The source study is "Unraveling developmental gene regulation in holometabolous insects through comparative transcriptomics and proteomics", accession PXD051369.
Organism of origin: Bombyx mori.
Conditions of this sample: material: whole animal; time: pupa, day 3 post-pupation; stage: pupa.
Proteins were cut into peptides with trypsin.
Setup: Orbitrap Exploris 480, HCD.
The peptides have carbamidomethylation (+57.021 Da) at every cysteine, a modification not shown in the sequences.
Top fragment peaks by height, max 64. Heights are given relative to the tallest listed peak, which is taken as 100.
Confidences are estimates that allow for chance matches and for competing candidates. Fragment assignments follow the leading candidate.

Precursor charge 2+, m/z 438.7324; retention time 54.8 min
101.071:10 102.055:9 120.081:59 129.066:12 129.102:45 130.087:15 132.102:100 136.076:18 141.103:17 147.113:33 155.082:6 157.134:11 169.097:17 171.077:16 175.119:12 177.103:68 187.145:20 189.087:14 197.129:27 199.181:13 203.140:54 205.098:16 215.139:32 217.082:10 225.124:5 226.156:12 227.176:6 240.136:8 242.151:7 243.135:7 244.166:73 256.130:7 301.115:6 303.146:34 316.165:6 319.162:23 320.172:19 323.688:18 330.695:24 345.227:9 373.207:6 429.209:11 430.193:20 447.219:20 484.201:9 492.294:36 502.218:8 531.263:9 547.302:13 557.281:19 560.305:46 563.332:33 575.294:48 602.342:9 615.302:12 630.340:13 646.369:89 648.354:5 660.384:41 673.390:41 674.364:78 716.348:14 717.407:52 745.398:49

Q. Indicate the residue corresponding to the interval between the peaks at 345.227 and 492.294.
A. The interval measures 147.067 and matches phenylalanine (F), residue mass 147.068.

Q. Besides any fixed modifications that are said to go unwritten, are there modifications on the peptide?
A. None.

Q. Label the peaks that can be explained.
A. 175.12 (y1 +R); 345.23 (y3 +LG); 492.29 (y4 +F); 563.33 (y5 +A); 660.38 (y6 +P); 330.70 (y6^2+); 217.08 (b2 +TD); 189.09 (a2); 120.08 (imm(F))

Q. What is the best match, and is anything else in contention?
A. TDPAFLGR
Match probability: 0.99
Could also be: -

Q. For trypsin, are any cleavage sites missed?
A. No, none.